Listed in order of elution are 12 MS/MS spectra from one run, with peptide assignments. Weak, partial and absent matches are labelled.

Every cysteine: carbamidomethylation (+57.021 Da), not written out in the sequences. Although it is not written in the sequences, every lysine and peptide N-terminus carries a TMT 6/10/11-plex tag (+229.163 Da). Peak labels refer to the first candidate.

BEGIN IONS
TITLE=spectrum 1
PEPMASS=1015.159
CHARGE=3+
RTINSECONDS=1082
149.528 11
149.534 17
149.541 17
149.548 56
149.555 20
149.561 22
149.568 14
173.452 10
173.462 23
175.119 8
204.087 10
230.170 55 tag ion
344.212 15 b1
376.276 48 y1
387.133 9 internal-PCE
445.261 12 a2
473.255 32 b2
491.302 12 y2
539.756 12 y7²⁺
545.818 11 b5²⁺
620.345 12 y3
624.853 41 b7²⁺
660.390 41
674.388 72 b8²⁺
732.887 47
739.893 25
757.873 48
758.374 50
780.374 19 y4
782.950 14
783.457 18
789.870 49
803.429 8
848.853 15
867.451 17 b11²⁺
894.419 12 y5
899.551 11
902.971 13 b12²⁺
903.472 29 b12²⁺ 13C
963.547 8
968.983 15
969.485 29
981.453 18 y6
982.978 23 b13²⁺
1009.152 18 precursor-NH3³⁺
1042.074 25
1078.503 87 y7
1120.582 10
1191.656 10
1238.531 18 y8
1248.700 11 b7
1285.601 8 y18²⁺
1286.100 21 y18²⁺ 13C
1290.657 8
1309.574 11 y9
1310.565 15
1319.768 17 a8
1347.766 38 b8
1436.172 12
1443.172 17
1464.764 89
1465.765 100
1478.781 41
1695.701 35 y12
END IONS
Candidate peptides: {"NEPYKTGVPCEACPSNCEDK with an M+1 precursor": 0.99}
Formula: C119[13C]12H207N30[15N]3O43S3; Protein match: Cysteine-rich secretory protein 1 (CRISP1, P54107); Location: 186-205; Residues the ladder does not order: P3-K5, T6-G7, P9-E11

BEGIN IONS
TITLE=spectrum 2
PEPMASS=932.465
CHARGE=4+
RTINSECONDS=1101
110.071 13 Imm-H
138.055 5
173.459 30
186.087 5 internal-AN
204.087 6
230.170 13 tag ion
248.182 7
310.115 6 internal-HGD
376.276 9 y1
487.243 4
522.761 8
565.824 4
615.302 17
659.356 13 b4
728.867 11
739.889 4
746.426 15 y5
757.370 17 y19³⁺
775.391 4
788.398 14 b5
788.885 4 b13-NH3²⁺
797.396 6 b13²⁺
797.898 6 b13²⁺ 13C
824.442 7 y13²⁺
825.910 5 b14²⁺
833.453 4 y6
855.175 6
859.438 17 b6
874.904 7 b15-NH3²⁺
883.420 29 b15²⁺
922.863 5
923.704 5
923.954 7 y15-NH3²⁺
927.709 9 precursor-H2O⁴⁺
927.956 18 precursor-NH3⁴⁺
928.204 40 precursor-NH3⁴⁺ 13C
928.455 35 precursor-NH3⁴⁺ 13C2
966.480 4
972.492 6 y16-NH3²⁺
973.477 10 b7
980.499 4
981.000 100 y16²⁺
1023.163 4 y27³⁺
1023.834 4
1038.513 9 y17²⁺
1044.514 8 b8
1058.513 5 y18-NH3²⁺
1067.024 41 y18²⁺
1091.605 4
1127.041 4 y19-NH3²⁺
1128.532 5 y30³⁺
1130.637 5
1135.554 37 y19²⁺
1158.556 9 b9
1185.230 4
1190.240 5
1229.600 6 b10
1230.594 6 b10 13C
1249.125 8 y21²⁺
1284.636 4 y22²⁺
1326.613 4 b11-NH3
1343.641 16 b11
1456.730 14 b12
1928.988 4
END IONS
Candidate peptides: {"ISNDEANANANLHGDPSENYRGPQVSPGSEK with an M+1 precursor": 0.99}
Formula: C150[13C]8H247N45[15N]2O57; Protein match: Sperm acrosome-associated protein 7 (SPACA7, Q96KW9); Location: 113-143; Residues the ladder does not order: S2-D4, P16-E18, N19-V25, P27-E30

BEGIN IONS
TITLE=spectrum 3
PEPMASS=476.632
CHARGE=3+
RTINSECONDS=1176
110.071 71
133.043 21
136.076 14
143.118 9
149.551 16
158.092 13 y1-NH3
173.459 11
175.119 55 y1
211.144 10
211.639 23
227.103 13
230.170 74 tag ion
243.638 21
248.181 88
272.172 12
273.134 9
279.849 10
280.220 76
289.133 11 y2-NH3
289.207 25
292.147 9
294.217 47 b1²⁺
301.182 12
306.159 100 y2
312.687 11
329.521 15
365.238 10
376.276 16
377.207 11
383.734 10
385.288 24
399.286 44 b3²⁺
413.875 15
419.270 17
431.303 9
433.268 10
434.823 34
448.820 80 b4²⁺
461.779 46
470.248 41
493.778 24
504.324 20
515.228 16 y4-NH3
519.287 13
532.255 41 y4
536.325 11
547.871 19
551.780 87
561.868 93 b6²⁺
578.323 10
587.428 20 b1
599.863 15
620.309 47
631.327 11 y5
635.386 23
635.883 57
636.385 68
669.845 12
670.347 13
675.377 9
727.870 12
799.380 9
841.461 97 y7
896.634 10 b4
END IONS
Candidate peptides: {"KPLVPEMR": 0.98}
Formula: C59[13C]8H116N14[15N]2O15S; Protein match: Coiled-coil domain-containing protein 116 (CCDC116, Q8IYX3); Location: 30-37; Residues the ladder does not order: P2-L3, P5-E6

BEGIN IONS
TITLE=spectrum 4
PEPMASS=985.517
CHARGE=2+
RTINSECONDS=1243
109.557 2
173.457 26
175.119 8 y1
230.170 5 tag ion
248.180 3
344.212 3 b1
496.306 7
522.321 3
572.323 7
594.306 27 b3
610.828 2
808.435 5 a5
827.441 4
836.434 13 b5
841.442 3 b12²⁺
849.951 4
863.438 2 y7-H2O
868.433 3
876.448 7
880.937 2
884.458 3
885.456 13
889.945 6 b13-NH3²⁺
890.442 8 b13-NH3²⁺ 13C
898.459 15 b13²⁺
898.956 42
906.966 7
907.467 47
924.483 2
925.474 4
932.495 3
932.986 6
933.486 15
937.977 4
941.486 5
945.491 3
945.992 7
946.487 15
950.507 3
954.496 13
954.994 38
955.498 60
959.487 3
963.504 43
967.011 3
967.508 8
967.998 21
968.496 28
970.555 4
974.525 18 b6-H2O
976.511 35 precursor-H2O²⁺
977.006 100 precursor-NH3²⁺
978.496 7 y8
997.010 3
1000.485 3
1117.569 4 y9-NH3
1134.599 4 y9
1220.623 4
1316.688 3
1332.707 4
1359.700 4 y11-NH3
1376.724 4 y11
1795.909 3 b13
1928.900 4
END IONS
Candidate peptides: {"NLDIERPTYTNLNR, carrying a sodium ion in place of a proton (+21.982 Da) at an undetermined site": 0.40}

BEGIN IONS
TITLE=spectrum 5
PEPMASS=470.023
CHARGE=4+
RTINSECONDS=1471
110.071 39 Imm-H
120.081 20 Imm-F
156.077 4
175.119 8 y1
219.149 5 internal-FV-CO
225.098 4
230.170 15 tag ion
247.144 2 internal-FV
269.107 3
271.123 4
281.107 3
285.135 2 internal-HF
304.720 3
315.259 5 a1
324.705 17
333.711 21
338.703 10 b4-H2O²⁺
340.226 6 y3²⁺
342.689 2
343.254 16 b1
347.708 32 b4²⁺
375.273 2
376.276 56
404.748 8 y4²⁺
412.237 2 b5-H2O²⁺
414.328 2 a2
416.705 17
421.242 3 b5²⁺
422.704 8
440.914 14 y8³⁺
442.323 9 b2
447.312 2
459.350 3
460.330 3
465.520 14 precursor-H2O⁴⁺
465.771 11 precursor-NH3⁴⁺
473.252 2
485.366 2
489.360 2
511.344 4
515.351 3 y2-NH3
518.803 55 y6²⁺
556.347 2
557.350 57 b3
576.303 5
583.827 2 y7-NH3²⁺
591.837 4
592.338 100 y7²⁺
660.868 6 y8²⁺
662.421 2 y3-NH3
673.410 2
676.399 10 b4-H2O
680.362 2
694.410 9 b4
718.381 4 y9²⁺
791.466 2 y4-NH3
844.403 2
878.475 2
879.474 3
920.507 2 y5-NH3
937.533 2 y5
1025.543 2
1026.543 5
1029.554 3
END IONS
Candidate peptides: {"LVN[+0.9840]HFVEEFKR": 0.99}
Formula: C82[13C]8H139N19[15N]2O22; Protein match: Heat shock 70 kDa protein 1A (HSPA1A, P0DMV8); Location: 237-247; Residues the ladder does not order: F9-K10

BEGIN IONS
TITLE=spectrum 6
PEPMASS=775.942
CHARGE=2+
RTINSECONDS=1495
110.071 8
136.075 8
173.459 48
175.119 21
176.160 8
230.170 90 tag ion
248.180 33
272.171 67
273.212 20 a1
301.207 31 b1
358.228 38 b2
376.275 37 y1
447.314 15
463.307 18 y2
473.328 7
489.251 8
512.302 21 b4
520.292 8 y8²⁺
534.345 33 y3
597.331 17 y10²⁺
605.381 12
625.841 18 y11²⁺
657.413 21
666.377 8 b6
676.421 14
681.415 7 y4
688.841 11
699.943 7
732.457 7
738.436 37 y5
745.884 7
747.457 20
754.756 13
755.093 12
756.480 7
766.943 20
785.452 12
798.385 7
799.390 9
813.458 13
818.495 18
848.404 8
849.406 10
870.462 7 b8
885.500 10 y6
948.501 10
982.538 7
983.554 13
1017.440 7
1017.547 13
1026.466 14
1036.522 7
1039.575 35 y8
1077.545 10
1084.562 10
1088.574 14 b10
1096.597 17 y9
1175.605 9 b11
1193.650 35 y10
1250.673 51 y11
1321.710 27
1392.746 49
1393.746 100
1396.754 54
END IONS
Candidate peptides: {"AGPGPGFGFASK": 0.99}
Formula: C67[13C]8H113N15[15N]2O18; Protein match: Phosphatidylinositol 5-phosphate 4-kinase type-2 gamma (PIP4K2C, Q8TBX8); Location: 16-27; Residues the ladder does not order: P5-G6

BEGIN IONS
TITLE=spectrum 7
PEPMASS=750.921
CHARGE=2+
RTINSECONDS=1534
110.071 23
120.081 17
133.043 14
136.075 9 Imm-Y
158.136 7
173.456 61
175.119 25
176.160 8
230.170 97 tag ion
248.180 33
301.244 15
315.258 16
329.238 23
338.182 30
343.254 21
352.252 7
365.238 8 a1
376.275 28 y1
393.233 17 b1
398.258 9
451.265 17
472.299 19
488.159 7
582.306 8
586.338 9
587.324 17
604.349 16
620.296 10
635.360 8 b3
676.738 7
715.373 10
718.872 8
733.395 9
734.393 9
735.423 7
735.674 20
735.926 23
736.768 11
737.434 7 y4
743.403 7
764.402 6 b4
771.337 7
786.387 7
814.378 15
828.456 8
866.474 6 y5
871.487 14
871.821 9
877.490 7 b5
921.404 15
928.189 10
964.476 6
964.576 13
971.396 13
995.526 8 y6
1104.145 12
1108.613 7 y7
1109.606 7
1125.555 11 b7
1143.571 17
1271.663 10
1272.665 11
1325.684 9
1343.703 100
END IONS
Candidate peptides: {"YLEELPEK and a sodium ion in place of a proton (+21.982 Da), position not fixed by the fragments": 0.40}

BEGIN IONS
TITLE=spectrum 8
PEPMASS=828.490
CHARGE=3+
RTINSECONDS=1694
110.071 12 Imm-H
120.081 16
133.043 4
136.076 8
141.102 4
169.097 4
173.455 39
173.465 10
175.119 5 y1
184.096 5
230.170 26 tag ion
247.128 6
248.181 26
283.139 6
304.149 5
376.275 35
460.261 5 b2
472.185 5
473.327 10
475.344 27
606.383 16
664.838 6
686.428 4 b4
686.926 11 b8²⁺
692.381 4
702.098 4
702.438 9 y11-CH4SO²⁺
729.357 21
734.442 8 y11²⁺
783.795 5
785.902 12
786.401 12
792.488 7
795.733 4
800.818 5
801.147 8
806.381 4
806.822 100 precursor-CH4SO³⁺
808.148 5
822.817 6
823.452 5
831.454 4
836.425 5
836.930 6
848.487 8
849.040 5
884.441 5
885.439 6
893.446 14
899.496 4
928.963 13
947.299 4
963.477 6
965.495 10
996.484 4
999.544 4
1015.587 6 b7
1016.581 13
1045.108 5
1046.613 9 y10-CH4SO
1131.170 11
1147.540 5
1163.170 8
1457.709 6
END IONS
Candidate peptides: {"TEILSLEKPLLLHTGM[+15.9949]GR with an M+1 precursor": 0.45}

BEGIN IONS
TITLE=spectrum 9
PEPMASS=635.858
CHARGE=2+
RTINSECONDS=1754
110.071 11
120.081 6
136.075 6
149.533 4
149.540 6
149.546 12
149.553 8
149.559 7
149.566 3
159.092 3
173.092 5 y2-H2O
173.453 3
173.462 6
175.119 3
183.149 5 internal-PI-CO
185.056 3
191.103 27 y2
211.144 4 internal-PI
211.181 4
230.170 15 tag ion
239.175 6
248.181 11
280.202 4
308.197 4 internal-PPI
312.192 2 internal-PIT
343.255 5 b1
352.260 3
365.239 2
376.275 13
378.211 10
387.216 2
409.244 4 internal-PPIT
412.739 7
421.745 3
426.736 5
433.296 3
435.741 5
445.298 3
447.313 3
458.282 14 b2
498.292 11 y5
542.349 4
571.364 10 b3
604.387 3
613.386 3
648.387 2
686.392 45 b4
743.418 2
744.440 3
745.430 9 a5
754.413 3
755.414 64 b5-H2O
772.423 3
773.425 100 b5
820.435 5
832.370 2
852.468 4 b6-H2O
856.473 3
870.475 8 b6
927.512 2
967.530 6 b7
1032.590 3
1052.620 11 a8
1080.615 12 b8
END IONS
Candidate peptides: {"LDIDSPPITA": 0.99}
Formula: C54[13C]4H96N11[15N]O19; Protein match: Pyruvate kinase PKM (PKM, P14618); Location: 33-42; Residues the ladder does not order: T9-A10

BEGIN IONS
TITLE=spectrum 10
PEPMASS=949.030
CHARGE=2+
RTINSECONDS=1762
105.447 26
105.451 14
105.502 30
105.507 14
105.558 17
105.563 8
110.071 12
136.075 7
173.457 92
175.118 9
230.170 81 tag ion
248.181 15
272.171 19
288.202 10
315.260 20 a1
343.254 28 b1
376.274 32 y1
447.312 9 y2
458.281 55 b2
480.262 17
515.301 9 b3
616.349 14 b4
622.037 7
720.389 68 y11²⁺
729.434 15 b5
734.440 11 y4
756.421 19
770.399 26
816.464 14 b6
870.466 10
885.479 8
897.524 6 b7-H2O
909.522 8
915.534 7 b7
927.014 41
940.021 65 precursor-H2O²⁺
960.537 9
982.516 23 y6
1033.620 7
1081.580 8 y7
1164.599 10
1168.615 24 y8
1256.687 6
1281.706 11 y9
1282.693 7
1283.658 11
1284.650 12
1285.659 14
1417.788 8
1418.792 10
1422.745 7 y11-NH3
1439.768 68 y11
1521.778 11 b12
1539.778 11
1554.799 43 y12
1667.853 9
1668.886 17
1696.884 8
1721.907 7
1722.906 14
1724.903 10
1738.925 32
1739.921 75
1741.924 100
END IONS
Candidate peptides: {"IDGTISVPETWAK, carrying a sodium ion in place of a proton (+21.982 Da) at an undetermined site": 0.90}
Protein match: Tektin-5 (TEKT5, Q96M29); Location: 285-297

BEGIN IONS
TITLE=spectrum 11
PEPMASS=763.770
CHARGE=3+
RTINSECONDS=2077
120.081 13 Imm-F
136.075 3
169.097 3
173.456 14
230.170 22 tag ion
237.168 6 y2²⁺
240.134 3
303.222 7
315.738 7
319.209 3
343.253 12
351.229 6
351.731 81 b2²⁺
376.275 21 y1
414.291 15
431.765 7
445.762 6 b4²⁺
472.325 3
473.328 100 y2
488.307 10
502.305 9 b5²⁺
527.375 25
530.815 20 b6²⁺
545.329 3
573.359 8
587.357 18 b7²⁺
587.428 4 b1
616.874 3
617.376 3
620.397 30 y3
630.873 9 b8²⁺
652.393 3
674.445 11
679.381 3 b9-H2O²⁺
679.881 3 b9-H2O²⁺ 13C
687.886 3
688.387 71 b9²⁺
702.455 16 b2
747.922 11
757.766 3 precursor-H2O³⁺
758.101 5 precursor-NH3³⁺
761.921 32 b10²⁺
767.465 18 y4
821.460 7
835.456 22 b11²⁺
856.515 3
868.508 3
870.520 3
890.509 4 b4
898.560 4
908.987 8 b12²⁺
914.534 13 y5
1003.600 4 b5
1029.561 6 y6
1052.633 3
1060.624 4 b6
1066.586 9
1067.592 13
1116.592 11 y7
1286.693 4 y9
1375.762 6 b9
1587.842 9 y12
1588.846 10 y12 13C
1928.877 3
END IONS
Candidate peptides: {"KN[+0.9840]GMIGLSDFFFPK": 0.99}
Formula: C100[13C]12H172N19[15N]3O26S; Protein match: Ropporin-1-like protein (ROPN1L, Q96C74); Location: 202-215; Residues the ladder does not order: G3-M4

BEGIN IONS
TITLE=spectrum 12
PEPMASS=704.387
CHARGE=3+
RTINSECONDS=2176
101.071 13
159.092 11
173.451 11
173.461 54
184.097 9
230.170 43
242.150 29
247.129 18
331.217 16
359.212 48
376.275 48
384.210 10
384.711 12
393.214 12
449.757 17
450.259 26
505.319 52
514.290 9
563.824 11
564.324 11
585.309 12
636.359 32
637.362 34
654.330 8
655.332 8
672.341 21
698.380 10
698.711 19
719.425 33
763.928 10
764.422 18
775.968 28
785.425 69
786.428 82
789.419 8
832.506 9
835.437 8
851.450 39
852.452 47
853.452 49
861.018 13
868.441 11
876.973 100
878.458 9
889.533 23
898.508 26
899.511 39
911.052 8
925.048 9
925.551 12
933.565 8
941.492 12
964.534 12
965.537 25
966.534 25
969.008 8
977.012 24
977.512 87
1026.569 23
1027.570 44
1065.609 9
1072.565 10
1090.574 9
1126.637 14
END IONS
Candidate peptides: unknown

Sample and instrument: The sample is from Homo sapiens. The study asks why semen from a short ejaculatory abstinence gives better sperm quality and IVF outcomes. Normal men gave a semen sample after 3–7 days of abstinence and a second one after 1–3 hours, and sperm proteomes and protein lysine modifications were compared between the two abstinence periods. Sample details: material: sperm from semen; clinical group: normal. Protein cleavage by trypsin. Tandem mass spectra were obtained on Orbitrap Fusion by means of HCD fragmentation.